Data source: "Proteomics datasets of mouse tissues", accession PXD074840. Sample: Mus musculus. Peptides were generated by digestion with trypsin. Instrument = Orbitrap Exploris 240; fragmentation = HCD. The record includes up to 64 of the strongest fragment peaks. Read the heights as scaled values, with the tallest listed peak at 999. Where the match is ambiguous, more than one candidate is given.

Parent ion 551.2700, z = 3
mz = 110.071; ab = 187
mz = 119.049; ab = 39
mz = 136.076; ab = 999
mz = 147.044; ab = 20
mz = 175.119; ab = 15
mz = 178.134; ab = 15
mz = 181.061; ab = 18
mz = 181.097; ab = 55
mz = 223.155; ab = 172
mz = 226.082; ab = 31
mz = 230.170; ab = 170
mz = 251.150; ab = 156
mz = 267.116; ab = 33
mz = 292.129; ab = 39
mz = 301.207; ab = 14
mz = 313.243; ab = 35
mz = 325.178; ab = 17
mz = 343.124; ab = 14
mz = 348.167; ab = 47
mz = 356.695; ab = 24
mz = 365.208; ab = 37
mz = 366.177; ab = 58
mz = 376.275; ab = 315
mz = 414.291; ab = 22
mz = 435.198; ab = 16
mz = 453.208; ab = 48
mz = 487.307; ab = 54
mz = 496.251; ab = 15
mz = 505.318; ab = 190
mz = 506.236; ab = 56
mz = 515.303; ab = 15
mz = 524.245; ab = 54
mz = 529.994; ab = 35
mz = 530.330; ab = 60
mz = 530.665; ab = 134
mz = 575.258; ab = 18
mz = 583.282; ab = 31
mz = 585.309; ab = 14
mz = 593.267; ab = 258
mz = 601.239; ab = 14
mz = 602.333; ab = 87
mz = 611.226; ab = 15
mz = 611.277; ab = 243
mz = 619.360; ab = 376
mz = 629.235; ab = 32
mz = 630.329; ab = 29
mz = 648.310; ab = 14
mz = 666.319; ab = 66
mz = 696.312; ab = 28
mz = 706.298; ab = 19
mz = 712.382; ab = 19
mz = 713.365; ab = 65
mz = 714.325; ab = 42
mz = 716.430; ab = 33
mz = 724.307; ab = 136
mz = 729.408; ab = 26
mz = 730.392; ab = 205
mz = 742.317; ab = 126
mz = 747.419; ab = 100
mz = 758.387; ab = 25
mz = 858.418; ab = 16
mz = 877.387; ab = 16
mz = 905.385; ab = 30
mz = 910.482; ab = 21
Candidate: HIDSASMYQNEK[TMT6plex]
Estimated confidence: 99%
Mods: a TMT 6/10/11-plex tag on K12
Molecular formula: C67[13C]4H111N18[15N]O24S
Calculated mass: 1650.7875 Da
Matched intensity: 81%
Bond coverage: 10 of 11
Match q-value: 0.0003
Source protein: Estradiol 17 beta-dehydrogenase 5 (Akr1c6, P70694)
Peak annotations: 376.275 = y1 | 505.318 = y2 | 619.360 = y3 | 747.419 = y4 | 910.482 = y5 | 251.150 = b2 | 366.177 = b3 | 453.208 = b4 | 524.245 = b5 | 611.277 = b6 | 742.317 = b7 | 905.385 = b8 | 487.307 = y2-H2O | 602.333 = y3-NH3 | 729.408 = y4-H2O | 730.392 = y4-NH3 | 365.208 = y4-H2O²⁺ | 348.167 = b3-H2O | 435.198 = b4-H2O | 506.236 = b5-H2O | 593.267 = b6-H2O | 724.307 = b7-H2O | 223.155 = a2 | 496.251 = a5 | 583.282 = a6 | 714.325 = a7 | 877.387 = a8 | 292.129 = internal-YQ | 110.071 = H immonium | 136.076 = Y immonium | 230.170 = intact tag